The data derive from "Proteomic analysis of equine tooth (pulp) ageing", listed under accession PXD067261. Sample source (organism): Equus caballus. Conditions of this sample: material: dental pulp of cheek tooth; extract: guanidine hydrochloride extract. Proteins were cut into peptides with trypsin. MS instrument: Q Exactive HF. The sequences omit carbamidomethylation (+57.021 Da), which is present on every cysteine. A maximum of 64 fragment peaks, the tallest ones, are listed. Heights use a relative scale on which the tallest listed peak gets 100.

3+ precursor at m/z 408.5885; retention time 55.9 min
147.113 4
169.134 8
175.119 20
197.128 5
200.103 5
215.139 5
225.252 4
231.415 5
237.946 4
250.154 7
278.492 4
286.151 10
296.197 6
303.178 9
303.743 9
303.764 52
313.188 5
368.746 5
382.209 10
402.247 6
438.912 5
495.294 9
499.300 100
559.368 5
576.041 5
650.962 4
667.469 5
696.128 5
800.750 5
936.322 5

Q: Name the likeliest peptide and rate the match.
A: QALLSLVPVQR
Conf.: almost certain, 99%

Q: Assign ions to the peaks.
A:
499.300	y4
175.119	y1
286.151	y2-NH3
303.178	y2
495.294	b5-H2O
169.134	internal VP-CO
250.154	y4^2
402.247	y3
296.197	internal VPV
200.103	b2
197.128	internal VP
313.188	b3

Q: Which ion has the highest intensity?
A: The ion y4 gives the peak at m/z 499.300; it corresponds to the last 4 residues (PVQR), charge 1+.

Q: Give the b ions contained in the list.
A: b2 and b3.